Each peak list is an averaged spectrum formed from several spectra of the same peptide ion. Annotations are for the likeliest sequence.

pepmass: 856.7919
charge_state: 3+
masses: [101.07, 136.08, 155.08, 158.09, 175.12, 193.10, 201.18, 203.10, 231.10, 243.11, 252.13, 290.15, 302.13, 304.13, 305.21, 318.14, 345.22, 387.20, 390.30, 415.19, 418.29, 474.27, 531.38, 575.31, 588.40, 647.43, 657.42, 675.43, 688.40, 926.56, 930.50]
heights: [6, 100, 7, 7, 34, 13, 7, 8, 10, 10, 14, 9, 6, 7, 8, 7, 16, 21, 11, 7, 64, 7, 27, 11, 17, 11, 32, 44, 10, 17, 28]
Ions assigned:
y1	175.12
y3	345.22
y4	474.27
y5	575.31
y6	688.40
y9	930.50
b1	418.29
b2	531.38
b3	588.40
b4	675.43
b7	926.56
y1-NH3	158.09
b4-H2O	657.42
a1	390.30
a4	647.43
PG internal	155.08
TE-CO internal	203.10
TE internal	231.10
GGQ internal	243.11
PPG internal	252.13
TEA internal	302.13
PGY internal	318.14
PPGY internal	415.19
Imm-Q	101.07
Imm-Y	136.08
tag ion	305.21
Putative IDs:
1. (+304.21)-LIGSPPGYVGYTEGGQLTEAVR 99%
PTMs: an iTRAQ 8-plex tag on the N-terminus; Elemental formula: C108[13C]7H182N29[15N]O36; Calculated monoisotopic mass: 2567.3538 Da; Intensity explained: 90%; Backbone bonds with an ion: 11 of 21; Stretches of unproven order: P5-G7, Y8-E13, G14-Q16, A20-V21

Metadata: Sample species: Arabidopsis thaliana. Ions fragmented via HCD.